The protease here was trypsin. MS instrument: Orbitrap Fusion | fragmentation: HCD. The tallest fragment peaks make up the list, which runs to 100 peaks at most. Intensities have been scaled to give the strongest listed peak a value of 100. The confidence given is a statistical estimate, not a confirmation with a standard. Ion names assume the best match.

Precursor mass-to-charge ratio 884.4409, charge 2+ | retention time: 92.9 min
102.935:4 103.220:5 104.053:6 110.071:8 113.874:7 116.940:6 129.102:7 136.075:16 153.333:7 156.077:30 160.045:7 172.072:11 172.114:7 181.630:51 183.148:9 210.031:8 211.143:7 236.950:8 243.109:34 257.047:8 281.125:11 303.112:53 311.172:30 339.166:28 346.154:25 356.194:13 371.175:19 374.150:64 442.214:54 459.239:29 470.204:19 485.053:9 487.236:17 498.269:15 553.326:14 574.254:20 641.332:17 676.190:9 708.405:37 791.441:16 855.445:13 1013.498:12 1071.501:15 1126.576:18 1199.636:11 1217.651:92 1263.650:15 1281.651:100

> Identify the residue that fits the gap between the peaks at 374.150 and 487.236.
For a gap of 113.086, the match is leucine or isoleucine (L/I), with residue mass 113.084.

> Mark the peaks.
156.077: y1 +H; 498.269: y5; 708.405: y7 +PL; 855.445: y8 +M[Oxidation]; 1281.651: y12; 641.332: y12++; 303.112: b3 +MGN; 374.150: b4 +A; 487.236: b5 +L; 791.441: y8-CH4SO; 1217.651: y12-CH4SO; 1263.650: y12-H2O; 470.204: b5-NH3; 346.154: a4; 459.239: a5; 172.072: GN internal; 183.148: LP-CO internal; 211.143: LP internal; 243.109: GNA internal; 356.194: GNAL internal; 574.254: PLTDM[Oxidation] internal; 104.053: immonium M; 110.071: immonium H

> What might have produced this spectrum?
MGNALPLTDM[Oxidation]PLGTAIH (99%)

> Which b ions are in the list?
b3, b4 and b5.

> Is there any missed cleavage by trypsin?
No site was missed.